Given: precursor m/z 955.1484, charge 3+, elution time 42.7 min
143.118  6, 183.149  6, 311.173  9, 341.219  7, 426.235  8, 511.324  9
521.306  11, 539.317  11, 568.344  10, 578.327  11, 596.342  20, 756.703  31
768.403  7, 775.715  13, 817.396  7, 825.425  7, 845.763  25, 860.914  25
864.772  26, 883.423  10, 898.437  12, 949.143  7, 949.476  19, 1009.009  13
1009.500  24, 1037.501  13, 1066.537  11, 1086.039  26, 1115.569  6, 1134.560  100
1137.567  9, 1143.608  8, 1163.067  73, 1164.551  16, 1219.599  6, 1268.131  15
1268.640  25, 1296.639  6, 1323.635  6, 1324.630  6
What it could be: {"GLTGPIGPPGPAGAPGDKGEAGPSGPP[+15.9949]GPTGAR": 0.35}
Observed mass: 2862.423 Da
Matched peaks: 143.118 = a2; 311.173 = b4-H2O; 426.235 = b5; 511.324 = a6; 521.306 = b6-H2O; 539.317 = b6; 568.344 = a7; 578.327 = b7-H2O; 596.342 = b7; 768.403 = y8; 825.425 = y9; 860.914 = y19++; 864.772 = y30+++; 949.143 = parent-H2O+++; 949.476 = parent-NH3+++; 1009.009 = y23++; 1009.500 = y11; 1037.501 = y24++; 1066.537 = y12; 1086.039 = y25++; 1134.560 = y26++; 1137.567 = y13; 1143.608 = b14; 1163.067 = y27++; 1219.599 = y28++; 1268.131 = y29++; 1268.640 = y29++ M+1; 1296.639 = y30++; 1323.635 = y15; 1324.630 = y15 M+1

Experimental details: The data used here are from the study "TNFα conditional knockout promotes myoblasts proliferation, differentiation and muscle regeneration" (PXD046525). Sample organism: Mus musculus. Enzyme used for proteolysis: trypsin. Mass spectrometer Orbitrap Exploris 480, fragmentation HCD.